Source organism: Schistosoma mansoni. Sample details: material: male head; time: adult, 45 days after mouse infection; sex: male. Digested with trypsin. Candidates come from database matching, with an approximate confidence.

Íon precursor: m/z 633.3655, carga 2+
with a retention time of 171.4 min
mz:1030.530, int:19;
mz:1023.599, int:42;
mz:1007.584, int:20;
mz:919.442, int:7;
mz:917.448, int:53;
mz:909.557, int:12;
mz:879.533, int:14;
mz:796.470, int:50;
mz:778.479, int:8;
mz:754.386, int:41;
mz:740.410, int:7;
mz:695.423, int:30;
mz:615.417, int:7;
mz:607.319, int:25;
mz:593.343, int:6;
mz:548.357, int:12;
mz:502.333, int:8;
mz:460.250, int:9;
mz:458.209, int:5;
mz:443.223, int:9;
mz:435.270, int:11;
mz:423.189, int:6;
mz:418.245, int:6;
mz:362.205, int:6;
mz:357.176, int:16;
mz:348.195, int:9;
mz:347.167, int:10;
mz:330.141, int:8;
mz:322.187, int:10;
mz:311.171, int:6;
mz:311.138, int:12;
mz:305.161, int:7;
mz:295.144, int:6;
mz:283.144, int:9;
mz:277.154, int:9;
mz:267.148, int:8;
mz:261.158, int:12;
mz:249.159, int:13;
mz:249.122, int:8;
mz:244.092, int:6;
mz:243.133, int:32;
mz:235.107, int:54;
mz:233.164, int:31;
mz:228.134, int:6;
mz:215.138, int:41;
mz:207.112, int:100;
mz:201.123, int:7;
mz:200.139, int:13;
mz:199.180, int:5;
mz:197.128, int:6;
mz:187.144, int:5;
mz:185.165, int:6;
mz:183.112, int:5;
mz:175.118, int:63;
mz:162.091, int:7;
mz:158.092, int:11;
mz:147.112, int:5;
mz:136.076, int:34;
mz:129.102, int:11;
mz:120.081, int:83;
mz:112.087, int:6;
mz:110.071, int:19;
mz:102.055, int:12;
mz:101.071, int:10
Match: LENLTFLLFR
Confidence: high
Modifications: none | Formula: C61H96N14O15 | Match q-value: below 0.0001 | Source protein: Dynein light chain (G4V850) | Protein positions: 78-87 | Order not fixed by the main ion series: L1-E2
Annotated peaks:
175.118: y1
322.187: y2
435.270: y3
548.357: y4
695.423: y5
796.470: y6
909.557: y7
1023.599: y8
243.133: b2
357.176: b3
158.092: y1-17
305.161: y2-17
418.245: y3-17
215.138: a2
362.205: LTF internal
102.055: immonium E
112.087: immonium R-17
120.081: immonium F
Likely co-fragmented peptide: SFIYFFLGDR (2+, m/z 632.82): b2 235.107, y3 347.167, y4 460.250, y5 607.319, y6 754.386, y7 917.448, y8 1030.530